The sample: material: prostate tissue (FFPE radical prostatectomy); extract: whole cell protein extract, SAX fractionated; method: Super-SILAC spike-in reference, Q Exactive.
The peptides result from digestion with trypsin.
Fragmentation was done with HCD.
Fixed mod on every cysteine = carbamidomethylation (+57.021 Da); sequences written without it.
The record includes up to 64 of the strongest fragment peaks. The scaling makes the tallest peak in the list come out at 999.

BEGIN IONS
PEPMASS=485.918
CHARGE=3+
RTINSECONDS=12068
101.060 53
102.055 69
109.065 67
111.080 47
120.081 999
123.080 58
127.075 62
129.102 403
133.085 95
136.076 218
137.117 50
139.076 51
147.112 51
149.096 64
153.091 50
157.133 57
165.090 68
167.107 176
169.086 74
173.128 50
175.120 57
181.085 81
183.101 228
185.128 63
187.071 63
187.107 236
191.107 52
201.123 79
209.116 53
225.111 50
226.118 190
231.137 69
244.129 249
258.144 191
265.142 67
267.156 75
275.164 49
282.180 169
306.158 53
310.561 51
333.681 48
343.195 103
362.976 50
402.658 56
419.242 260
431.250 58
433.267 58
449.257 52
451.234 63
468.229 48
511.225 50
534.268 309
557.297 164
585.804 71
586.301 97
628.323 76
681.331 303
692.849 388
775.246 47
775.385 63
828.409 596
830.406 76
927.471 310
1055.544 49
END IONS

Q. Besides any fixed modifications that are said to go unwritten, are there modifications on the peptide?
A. The answer is yes: deamidation on N2.

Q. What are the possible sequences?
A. AN(deam)VDKVFFDLMR
Confidence: almost certain, 99%

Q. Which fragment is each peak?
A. F immonium = 120.08; y1 = 175.12; b2 = 187.07; int(DK) = 244.13; a3 = 258.14; y2 = 306.16; int(VDK) = 343.20; y3 = 419.24; y4 = 534.27; y9++ = 585.80; y9++ iso1 = 586.30; b6 = 628.32; y5 = 681.33; y11++ = 692.85; b7 = 775.39; y6 = 828.41; y7 = 927.47

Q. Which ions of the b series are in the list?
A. b2, b6 and b7.

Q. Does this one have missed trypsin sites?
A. 1 found, after K5.

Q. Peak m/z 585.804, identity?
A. The ion observed at m/z 585.804 is y9++. It represents the last 9 residues (DKVFFDLMR), charge 2+.